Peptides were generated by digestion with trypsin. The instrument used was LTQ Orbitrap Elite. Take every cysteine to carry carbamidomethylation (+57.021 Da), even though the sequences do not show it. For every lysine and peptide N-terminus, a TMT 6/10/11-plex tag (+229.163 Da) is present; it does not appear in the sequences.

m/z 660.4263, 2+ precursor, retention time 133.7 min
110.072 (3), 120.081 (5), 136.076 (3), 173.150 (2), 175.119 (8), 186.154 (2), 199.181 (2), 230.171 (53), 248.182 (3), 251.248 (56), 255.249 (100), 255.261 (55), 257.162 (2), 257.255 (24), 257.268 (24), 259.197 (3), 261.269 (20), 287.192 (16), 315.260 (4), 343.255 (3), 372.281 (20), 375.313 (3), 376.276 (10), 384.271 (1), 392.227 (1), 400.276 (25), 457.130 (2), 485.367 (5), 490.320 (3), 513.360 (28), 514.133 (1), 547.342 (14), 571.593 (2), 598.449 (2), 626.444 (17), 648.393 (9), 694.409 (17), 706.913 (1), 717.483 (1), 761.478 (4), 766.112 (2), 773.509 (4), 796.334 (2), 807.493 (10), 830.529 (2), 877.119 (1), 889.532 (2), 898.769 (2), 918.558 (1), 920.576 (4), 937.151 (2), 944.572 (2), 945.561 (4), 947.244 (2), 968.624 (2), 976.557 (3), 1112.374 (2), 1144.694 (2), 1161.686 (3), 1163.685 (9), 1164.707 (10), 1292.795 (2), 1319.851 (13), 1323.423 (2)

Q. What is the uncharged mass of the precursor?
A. Neutral mass: 1318.838 Da; formula: (m/z − 1.00728) × 2.

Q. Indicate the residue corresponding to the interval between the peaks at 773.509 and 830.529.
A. Observed 57.020, residue mass 57.021, matched to glycine (G).

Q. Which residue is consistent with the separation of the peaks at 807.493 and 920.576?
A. Delta = 113.083; match: leucine or isoleucine (L/I) (residue mass 113.084).

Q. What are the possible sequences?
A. GILLFGNK (confidence 0.99)

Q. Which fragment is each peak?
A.
* 376.276 = y1
* 490.320 = y2
* 547.342 = y3
* 694.409 = y4
* 807.493 = y5
* 920.576 = y6
* 287.192 = b1
* 400.276 = b2
* 513.360 = b3
* 626.444 = b4
* 773.509 = b5
* 830.529 = b6
* 944.572 = b7
* 259.197 = a1
* 372.281 = a2
* 485.367 = a3
* 598.449 = a4
* 1319.851 = prec
* 120.081 = imm F
* 230.171 = tag ion